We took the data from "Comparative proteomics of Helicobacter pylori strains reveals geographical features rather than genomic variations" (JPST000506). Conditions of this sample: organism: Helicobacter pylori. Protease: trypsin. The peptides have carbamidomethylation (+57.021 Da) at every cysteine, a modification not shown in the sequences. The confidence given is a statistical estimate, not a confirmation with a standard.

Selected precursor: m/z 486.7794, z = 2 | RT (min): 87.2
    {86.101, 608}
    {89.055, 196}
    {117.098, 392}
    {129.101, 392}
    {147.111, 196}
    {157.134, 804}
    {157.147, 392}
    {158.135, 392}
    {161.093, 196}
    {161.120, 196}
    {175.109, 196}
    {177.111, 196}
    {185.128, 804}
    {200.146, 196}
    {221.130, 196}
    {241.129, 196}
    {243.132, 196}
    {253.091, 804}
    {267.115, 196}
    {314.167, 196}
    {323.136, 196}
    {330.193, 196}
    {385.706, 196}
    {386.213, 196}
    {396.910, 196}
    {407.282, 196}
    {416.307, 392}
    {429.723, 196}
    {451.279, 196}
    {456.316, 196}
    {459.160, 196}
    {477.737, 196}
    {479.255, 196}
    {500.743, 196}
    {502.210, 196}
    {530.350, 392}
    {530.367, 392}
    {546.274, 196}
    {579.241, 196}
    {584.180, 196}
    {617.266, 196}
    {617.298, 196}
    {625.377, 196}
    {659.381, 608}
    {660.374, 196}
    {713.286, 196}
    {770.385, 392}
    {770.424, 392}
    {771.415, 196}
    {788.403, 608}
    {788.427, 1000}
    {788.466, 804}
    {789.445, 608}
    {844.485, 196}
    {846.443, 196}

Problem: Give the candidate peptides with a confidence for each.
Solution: ALEENRLK
Conf.: firm
Could also be: nothing close

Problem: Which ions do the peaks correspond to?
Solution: [(788.427, "y6"), (157.134, "a2"), (185.128, "b2"), (659.381, "y5"), (129.101, "y1-H2O"), (416.307, "y3"), (530.350, "y4"), (770.424, "y6-H2O"), (147.111, "y1"), (314.167, "b3"), (330.193, "y5^2+"), (385.706, "y6-H2O^2+"), (386.213, "y6-NH3^2+"), (660.374, "y5 isotope"), (771.415, "y6-NH3")]